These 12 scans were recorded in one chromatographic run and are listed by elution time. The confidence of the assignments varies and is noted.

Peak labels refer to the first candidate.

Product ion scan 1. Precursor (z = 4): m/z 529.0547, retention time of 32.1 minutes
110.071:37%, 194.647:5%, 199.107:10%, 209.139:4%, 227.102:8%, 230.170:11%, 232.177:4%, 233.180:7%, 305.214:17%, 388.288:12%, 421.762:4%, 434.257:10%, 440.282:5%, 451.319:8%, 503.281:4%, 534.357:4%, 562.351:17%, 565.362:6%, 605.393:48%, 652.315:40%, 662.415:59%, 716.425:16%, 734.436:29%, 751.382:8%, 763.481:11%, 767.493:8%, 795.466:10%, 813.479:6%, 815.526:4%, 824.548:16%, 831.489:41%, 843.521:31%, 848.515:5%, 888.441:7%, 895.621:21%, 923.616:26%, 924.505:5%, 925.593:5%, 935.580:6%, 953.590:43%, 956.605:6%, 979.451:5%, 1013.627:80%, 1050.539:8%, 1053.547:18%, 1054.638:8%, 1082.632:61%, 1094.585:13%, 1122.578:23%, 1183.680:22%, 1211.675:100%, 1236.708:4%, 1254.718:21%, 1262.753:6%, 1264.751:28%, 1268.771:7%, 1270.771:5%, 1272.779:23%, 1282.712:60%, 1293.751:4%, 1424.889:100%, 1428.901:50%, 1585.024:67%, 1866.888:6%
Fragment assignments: y1 +K[TMTpro] at 451.319, y2 +T[Dehydrated] at 534.357, y3 +A at 605.393, y4 +E at 734.436, y5 +P at 831.489, b1 +[TMTpro]-E at 434.257, b3 +SK[TMTpro] at 953.590, b4 +E at 1082.632, b5 +E at 1211.675, b6 +A at 1282.712, y4-H2O at 716.425, y5-H2O at 813.479, b2-H2O at 503.281, b3-H2O at 935.580, a3 at 925.593, a4 at 1054.638, a5 at 1183.680, a6 at 1254.718, whole tag at 305.214
Candidate sequences:
1. [TMTpro]-ESK[TMTpro]EEAPEAT[Dehydrated]K[TMTpro] (confidence 90%)
Explained intensity: 38% | From protein: Microtubule-associated protein 1B (Map1b, P15205) | Neutral mass: 2112.190 Da | Residues whose order the peaks leave open: S2-K3

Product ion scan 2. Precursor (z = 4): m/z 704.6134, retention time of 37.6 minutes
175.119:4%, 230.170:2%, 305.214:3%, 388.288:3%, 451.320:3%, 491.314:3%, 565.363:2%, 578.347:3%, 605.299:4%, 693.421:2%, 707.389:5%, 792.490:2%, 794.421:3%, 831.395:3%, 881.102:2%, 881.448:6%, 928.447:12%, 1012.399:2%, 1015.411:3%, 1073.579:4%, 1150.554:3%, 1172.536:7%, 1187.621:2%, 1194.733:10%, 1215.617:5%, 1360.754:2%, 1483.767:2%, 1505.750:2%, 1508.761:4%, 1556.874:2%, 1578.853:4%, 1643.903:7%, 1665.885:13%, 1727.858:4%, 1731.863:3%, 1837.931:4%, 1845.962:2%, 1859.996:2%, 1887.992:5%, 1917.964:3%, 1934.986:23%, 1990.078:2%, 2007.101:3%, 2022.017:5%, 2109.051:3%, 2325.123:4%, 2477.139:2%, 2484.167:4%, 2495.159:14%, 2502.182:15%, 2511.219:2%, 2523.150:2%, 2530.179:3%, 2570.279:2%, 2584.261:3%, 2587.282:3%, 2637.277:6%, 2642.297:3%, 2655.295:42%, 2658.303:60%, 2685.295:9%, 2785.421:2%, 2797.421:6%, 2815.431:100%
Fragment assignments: y1 +R at 175.119, y7 at 605.299, y9 +PE at 831.395, y10 +P at 928.447, y11 +K[TMTpro] at 1360.754, y13 +PV at 1556.874, y14 +S at 1643.903, y16 +GD[Cation:Na] at 1837.931, y17 +P at 1934.986, y18 +S at 2022.017, y19 +S at 2109.051, y21 +SE at 2325.123, b2 +[TMTpro]-SV at 491.314, b3 +S at 578.347, b4 +E at 707.389, b5 +S at 794.421, b6 +S at 881.448, b9 +PGD[Cation:Na] at 1172.536, b13 at 1887.992, b21 at 2570.279, y17-NH3 at 1917.964, a13 at 1859.996, parent at 2815.431, whole tag at 305.214
Candidate sequences:
1. [TMTpro]-SVSESSPGDSPVK[TMTpro]PPEGSSGAAR, carrying a sodium ion in place of a proton (+21.982 Da) at an undetermined site (confidence 90%)
From protein: Caskin-1 (Caskin1, Q8VHK2) | Neutral mass: 2814.424 Da

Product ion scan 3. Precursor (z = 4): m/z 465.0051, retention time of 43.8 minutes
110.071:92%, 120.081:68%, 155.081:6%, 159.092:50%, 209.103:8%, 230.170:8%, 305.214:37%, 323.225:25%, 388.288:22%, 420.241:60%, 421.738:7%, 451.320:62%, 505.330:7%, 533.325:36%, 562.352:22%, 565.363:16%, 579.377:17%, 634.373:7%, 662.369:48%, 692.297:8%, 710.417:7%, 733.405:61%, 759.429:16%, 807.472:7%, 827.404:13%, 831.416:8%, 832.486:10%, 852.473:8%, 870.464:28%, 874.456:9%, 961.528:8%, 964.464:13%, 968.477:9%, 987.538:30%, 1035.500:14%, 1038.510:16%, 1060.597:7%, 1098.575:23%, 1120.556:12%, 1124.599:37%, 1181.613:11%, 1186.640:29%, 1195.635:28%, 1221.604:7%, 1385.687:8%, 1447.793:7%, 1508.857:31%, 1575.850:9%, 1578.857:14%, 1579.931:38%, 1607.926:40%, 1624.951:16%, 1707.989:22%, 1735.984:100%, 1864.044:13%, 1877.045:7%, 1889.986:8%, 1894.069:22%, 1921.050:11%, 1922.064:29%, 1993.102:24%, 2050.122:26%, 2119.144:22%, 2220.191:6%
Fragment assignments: y1 +K[TMTpro] at 451.320, y2 +N at 565.363, y5 +D[Cation:Na]TA at 874.456, y6 +I at 987.538, y7 +H at 1124.599, y8 +A at 1195.635, b1 +[TMTpro]-D at 420.241, b2 +L at 533.325, b3 +E at 662.369, b4 +A at 733.405, b5 +H at 870.464, b7 +ID[Cation:Na] at 1120.556, b8 +T at 1221.604, a2 at 505.330, a3 at 634.373, imm(H) at 110.071, whole tag at 305.214
Candidate sequences:
1. [TMTpro]-DLEAHIDTANK[TMTpro] plus a sodium ion in place of a proton (+21.982 Da), site not determined (confidence 90%)
From protein: Myosin-9 (Myh9, Q62812) | Neutral mass: 1855.991 Da

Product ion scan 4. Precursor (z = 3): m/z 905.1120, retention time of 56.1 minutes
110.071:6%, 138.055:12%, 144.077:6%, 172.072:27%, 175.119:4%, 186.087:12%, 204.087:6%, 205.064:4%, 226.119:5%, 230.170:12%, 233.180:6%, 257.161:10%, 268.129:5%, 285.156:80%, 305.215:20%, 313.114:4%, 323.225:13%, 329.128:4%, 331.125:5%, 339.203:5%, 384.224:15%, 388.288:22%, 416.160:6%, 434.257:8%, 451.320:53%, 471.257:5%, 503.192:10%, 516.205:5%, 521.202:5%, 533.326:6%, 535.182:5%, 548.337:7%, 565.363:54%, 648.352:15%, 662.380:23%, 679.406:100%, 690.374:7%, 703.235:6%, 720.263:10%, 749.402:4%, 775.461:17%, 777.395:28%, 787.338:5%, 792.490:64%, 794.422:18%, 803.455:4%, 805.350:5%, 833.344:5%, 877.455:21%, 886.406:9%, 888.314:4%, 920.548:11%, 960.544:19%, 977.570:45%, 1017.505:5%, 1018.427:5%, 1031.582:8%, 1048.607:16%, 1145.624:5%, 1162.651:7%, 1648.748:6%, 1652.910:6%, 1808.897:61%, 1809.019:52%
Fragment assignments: y1 +K[TMTpro] at 451.320, y2 +N at 565.363, y3 +N at 679.406, y4 +L at 792.490, y5 +Q at 920.548, y6 +G at 977.570, y7 +A at 1048.607, y8 +N at 1162.651, b2 +NG at 172.072, b3 +L at 285.156, b4 +V at 384.224, b5 +S at 471.257, b8 +SC[Carbamidomethyl]S at 805.350, b10 +VI at 1017.505, y2-NH3 at 548.337, y3-NH3 at 662.380, y4-NH3 at 775.461, y6-NH3 at 960.544, y7-NH3 at 1031.582, y8-NH3 at 1145.624, b3-NH3 at 268.129, b8-H2O at 787.338, b9-H2O at 886.406, a2 at 144.077, a3 at 257.161, int NA at 186.087, int GM[Oxidation] at 205.064, int TND-H2O at 313.114, int TND at 331.125, whole tag at 305.215
Candidate sequences:
1. NGLVSSC[Carbamidomethyl]SVIGM[Oxidation]TNDNAGQLNNK[TMTpro] (confidence 99%)
Explained intensity: 62% | From protein: Microtubule-associated protein (Map4, A0A8I5ZRQ1) | Neutral mass: 2712.314 Da | Residues whose order the peaks leave open: N1-G2, S6-S8, V9-I10, G11-D15

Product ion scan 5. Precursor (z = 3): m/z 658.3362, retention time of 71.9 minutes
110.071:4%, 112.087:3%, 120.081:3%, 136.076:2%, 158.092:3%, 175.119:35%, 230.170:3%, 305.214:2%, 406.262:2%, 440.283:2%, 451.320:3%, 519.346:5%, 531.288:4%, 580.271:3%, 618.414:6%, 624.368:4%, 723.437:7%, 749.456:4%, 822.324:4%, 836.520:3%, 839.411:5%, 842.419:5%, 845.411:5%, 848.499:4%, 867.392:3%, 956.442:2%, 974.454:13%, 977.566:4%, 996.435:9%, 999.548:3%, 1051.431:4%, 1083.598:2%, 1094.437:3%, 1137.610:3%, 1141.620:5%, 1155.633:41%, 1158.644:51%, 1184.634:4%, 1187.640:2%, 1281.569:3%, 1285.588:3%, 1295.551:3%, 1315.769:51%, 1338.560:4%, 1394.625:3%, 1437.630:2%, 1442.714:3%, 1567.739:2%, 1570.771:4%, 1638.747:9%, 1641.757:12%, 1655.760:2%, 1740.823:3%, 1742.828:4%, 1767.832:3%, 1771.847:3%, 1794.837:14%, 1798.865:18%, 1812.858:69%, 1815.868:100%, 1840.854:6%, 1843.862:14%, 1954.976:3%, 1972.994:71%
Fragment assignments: y1 +R at 175.119, y4 +QLD at 531.288, y7 +QGE at 845.411, y8 +E at 974.454, y13 at 1567.739, b1 +[TMTpro]-T at 406.262, b2 +L at 519.346, b3 +V at 618.414, b4 +M at 749.456, b6 +LD[Cation:Na] at 999.548, b10 at 1442.714, b11 +Q at 1570.771, y1-NH3 at 158.092, y8-H2O at 956.442, y9-NH3 at 1094.437, y11-NH3 at 1338.560, y12-NH3 at 1437.630, parent at 1972.994, imm(R-NH3) at 112.087, whole tag at 305.214
Candidate sequences:
1. [TMTpro]-TLVMLDEQGEQLDR plus a sodium ion in place of a proton (+21.982 Da), site not determined (confidence 90%)
Neutral mass: 1971.987 Da

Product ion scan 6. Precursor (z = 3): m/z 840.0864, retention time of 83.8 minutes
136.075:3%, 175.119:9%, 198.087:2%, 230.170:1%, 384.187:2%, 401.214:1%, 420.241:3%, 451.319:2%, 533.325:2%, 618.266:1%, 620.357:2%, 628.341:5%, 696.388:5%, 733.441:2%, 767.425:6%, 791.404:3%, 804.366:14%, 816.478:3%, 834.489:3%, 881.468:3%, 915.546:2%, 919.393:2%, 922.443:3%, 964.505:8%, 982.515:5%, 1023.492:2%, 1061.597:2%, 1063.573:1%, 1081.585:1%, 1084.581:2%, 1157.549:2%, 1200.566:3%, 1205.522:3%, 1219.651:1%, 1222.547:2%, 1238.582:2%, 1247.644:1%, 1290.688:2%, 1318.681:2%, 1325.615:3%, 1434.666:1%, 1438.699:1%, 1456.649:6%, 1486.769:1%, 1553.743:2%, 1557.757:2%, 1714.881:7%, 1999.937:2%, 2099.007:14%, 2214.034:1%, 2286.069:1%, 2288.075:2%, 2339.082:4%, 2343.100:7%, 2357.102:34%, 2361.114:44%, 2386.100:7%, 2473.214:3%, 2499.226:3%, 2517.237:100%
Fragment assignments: y1 +R at 175.119, y3 +PE at 401.214, y5 +GC[Carbamidomethyl] at 618.266, y7 +SV at 804.366, y8 +D at 919.393, y11 +PAL at 1200.566, y13 +YA at 1434.666, y18 at 1999.937, y19 +V at 2099.007, b1 +[TMTpro]-D at 420.241, b3 +VT at 620.357, b4 +L at 733.441, b5 +T at 834.489, b7 +VE[Cation:Na] at 1084.581, b8 +Y at 1247.644, b9 +A at 1318.681, b11 +PA at 1486.769, b13 +LD at 1714.881, y3-NH3 at 384.187, b5-H2O at 816.478, b6-H2O at 915.546, a8 at 1219.651, a9 at 1290.688, imm(Y) at 136.075
Candidate sequences:
1. [TMTpro]-DVTLTVEYAPALDSVGC[Carbamidomethyl]PER + a sodium ion in place of a proton (+21.982 Da) (site open) (confidence 90%)
From protein: Intercellular adhesion molecule 5 (Icam5, D4A435) | Neutral mass: 2517.237 Da

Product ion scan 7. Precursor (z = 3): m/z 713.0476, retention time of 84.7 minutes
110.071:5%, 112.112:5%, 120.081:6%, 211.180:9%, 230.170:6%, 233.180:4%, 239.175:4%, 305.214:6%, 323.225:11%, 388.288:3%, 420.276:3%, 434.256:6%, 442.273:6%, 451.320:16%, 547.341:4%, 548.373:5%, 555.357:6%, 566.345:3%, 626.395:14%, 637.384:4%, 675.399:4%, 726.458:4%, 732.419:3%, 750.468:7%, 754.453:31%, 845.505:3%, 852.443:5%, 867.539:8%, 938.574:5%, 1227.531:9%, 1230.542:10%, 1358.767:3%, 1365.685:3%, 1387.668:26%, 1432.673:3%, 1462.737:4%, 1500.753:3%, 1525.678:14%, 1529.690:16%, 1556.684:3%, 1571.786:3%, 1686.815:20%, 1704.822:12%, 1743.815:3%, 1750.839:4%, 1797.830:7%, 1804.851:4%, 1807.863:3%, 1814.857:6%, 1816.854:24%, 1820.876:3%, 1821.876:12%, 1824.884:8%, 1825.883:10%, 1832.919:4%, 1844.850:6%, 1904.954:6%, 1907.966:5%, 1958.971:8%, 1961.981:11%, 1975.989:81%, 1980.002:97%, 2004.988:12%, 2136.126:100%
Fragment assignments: y1 +K[TMTpro] at 451.320, y2 +D at 566.345, y3 +A at 637.384, y4 +I at 750.468, y10 at 1462.737, y12^2+ +IQ at 852.443, b1 +[TMTpro]-E at 434.256, b2 +I at 547.341, b3 +Q at 675.399, b4 +G at 732.419, b5 +L at 845.505, b9 at 1387.668, b10 +I at 1500.753, b11 +A at 1571.786, b12 +D at 1686.815, imm(F) at 120.081, whole tag at 305.214
Candidate sequences:
1. [TMTpro]-EIQGLFEEDIADK[TMTpro] with a sodium ion in place of a proton (+21.982 Da); the site is not settled (confidence 90%)
From protein: Microtubule-associated protein 2 (Map2, P15146) | Neutral mass: 2136.121 Da

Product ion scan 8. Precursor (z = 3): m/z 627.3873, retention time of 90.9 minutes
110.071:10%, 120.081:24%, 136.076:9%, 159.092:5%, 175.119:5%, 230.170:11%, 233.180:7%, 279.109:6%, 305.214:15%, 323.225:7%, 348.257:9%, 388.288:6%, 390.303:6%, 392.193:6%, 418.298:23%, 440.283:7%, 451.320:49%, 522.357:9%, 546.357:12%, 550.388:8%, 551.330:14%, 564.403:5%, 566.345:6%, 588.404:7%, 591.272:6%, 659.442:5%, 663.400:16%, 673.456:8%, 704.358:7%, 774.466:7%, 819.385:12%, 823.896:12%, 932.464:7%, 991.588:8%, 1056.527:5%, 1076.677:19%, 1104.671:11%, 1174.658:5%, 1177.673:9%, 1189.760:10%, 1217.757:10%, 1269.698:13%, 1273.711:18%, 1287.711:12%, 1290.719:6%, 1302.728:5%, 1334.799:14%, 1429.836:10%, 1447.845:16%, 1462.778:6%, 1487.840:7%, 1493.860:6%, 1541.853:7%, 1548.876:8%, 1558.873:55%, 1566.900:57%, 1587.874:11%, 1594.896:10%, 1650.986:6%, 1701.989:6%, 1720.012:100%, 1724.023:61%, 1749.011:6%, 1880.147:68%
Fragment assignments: -
Candidate sequences: none found
Neutral mass: 1879.140 Da

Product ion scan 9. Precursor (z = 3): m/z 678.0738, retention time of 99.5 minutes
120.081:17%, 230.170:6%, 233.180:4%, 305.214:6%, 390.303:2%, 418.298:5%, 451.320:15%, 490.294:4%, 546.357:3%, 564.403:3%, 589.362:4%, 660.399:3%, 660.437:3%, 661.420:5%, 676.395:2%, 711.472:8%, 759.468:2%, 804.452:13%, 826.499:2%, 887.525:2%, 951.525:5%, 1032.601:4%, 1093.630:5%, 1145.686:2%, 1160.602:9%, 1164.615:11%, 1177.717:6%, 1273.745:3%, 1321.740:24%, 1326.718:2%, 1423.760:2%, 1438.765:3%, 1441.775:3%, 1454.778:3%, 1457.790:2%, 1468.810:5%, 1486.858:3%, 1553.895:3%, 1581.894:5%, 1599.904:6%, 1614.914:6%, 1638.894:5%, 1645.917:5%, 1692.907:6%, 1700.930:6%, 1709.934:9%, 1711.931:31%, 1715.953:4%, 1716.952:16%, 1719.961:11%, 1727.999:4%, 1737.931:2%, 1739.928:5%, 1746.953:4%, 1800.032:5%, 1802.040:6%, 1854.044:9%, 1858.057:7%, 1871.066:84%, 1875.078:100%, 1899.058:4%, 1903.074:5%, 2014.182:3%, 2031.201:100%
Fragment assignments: -
Candidate sequences: no confident match
Neutral mass: 2031.200 Da

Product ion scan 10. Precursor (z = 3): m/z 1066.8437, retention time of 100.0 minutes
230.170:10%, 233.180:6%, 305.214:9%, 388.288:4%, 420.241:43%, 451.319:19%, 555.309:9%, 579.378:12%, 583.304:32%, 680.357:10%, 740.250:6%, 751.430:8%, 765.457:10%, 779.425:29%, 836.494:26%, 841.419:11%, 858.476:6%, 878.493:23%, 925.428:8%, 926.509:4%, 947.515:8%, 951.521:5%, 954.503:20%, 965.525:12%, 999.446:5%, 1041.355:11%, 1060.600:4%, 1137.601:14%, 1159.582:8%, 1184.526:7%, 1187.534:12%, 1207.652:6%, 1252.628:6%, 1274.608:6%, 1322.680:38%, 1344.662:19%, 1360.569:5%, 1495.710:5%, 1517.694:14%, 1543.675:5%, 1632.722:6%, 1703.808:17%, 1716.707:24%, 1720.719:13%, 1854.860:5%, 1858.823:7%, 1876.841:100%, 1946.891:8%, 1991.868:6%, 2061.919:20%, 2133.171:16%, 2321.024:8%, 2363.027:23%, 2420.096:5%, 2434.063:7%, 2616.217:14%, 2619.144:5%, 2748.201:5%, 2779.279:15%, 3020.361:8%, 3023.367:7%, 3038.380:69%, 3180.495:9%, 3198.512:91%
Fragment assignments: y1 +K[TMTpro] at 451.319, y2 +Q at 579.378, y3 +W at 765.457, y4 +A at 836.494, y5 +D at 951.521, y6 +W at 1137.601, y7 +D at 1252.628, y9 +QD[Cation:Na] at 1517.694, y10 +D at 1632.722, y12 +PF at 1876.841, y13 +D at 1991.868, y16 +SIE at 2321.024, y17 +V at 2420.096, y19 +PV at 2616.217, y20 +Y at 2779.279, b1 +[TMTpro]-D at 420.241, b2 +Y at 583.304, b3 +P at 680.357, b4 +V at 779.425, b5 +V at 878.493, b6 +S at 965.525, b8 +IE at 1207.652, b9 +D at 1322.680, b14 at 1946.891, b15 +D at 2061.919, b17 +WD at 2363.027, b18 +A at 2434.063, b20 +WQ at 2748.201, y12-H2O at 1858.823, b6-H2O at 947.515, b7-H2O at 1060.600, a2 at 555.309, a4 at 751.430, parent at 3198.512, int PFDQD[Cation:Na]D at 740.250, whole tag at 305.214
Candidate sequences:
1. [TMTpro]-DYPVVSIEDPFDQDDWDAWQK[TMTpro] + a sodium ion in place of a proton (+21.982 Da) (site open) (confidence 90%)
Neutral mass: 3197.509 Da

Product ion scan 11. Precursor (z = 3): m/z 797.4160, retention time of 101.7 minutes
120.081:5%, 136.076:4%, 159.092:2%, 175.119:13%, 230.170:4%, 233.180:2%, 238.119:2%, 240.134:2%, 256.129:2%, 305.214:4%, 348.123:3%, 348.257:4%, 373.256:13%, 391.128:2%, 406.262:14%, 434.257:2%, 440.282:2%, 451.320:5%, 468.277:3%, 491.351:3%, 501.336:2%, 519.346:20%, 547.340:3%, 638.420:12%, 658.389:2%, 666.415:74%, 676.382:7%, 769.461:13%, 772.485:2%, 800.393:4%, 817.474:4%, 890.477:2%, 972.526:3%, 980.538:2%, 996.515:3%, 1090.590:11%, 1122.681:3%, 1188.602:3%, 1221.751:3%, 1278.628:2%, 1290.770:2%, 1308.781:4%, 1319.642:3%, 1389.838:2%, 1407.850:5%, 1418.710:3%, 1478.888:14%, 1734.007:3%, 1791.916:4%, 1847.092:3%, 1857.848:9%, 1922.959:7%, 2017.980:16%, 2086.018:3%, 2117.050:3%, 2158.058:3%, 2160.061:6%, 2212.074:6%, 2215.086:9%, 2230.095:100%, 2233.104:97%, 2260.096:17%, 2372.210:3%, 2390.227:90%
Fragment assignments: -
Candidate sequences: unidentified
Neutral mass: 2389.226 Da

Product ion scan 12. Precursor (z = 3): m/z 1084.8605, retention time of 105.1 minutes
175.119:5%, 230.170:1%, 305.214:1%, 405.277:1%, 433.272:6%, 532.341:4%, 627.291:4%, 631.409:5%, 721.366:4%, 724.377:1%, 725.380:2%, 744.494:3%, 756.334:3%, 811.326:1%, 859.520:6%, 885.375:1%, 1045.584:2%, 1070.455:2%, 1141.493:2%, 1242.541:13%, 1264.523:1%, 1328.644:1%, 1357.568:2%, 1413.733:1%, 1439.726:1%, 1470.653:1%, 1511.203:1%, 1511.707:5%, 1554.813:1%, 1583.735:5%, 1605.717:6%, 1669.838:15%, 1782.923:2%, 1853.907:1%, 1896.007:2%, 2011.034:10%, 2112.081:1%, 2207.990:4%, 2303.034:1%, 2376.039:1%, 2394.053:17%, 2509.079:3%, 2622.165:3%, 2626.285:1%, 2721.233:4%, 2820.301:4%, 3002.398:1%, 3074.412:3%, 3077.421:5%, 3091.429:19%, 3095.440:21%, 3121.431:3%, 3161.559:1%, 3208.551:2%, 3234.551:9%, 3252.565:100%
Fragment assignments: -
Candidate sequences: no reliable match
Neutral mass: 3251.560 Da

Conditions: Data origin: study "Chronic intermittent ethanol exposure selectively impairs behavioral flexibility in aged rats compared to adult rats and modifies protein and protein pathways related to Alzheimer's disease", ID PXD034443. organism=Rattus norvegicus. Conditions of this sample: material: hippocampus; time: aged (70 weeks old at start); tmt mix: ethanol gavage and water gavage rats; fraction: 18. The protein sample was treated with trypsin for digestion. The instrument in this experiment was Q Exactive HF.